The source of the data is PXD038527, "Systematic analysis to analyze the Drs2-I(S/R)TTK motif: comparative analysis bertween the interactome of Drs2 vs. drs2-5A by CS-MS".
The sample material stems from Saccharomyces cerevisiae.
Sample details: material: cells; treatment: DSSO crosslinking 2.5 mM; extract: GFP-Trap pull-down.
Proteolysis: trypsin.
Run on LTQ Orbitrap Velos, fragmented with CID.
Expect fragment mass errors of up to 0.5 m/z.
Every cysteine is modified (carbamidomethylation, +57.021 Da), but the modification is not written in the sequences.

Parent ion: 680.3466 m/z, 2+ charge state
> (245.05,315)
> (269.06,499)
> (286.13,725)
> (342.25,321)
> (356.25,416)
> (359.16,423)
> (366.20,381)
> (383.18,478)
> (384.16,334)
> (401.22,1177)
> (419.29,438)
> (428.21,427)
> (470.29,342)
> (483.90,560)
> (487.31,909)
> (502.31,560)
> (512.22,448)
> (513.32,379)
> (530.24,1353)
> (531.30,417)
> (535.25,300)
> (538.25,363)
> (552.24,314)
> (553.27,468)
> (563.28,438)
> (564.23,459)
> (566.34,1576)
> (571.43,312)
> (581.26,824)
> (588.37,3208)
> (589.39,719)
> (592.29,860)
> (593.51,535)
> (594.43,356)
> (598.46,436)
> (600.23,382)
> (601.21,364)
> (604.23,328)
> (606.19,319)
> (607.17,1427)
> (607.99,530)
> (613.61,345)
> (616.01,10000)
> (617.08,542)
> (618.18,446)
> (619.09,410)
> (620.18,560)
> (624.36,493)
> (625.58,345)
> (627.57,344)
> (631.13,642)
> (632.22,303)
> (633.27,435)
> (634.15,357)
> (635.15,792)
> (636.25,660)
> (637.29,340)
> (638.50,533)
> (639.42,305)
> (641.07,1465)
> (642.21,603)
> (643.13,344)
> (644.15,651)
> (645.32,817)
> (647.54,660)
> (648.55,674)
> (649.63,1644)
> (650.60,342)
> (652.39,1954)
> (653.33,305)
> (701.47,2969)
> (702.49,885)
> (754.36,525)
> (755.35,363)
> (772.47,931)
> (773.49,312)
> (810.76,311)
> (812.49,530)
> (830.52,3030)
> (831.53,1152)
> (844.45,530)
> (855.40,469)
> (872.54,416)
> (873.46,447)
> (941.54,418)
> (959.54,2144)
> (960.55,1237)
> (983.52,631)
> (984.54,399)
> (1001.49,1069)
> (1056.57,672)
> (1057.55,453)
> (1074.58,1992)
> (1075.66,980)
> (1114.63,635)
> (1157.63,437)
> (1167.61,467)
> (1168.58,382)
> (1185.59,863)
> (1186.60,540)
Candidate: ERDEEITQLAR (99%)
Modified residues: none | Chemical formula: C55H94N18O22 | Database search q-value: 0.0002 | Protein match: t-SNARE affecting a late Golgi compartment protein 2 (TLG2, Q08144) | Residues: 249-259 | Protein's organism: Saccharomyces cerevisiae
Fragment assignments: 269.06 b2-NH3; 286.13 b2; 383.18 b3-H2O; 401.22 b3; 470.29 y4-NH3; 487.31 y4; 502.31 a4; 512.22 b4-H2O; 530.24 b4; 531.30 b4 isotope; 588.37 y5; 589.39 y5 isotope; 616.01 y10^2; 701.47 y6; 702.49 y6 isotope; 754.36 b6-H2O; 772.47 b6; 773.49 b6 isotope; 812.49 y7-H2O; 830.52 y7; 831.53 y7 isotope; 855.40 b7-H2O; 873.46 b7; 941.54 y8-H2O; 959.54 y8; 960.55 y8 isotope; 983.52 b8-H2O; 1001.49 b8; 1056.57 y9-H2O; 1074.58 y9; 1075.66 y9 isotope; 1114.63 b9; 1157.63 a10; 1167.61 b10-H2O; 1185.59 b10; 1186.60 b10 isotope